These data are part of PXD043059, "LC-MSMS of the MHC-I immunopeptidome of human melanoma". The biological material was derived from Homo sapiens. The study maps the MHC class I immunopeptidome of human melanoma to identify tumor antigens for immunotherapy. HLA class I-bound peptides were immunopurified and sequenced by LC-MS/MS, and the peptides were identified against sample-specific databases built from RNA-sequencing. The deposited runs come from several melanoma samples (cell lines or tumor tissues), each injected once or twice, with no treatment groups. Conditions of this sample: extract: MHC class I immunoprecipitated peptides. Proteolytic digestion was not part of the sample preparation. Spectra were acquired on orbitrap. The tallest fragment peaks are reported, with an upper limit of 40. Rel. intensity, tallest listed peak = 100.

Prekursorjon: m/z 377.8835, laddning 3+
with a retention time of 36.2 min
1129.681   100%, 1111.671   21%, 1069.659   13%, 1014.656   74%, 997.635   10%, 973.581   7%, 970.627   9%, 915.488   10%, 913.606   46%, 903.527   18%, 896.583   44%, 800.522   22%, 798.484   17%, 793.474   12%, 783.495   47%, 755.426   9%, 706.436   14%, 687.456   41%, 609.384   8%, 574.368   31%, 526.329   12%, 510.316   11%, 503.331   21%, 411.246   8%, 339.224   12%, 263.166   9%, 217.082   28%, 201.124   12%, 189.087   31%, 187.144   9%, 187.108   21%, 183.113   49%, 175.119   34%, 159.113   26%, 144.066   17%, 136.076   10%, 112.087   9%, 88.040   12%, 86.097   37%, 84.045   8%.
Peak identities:
687.456	y6
86.097	immonium L/I
175.119	y1
574.368	y5
503.331	y4
903.527	y8
798.484	y7-H2O
201.124	a2
112.087	immonium R-NH3
84.045	immonium E-H2O
Call: EVSELATVKR
Probability correct: 99%
Other candidates: none found
Mods: none; Formula: C48H86N14O17; Bond coverage: 5 of 9; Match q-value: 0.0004; Organism: Homo sapiens; Measured neutral mass: 1130.629 Da; Residues whose order the peaks leave open: E1-V2, S3-E4, T7-K9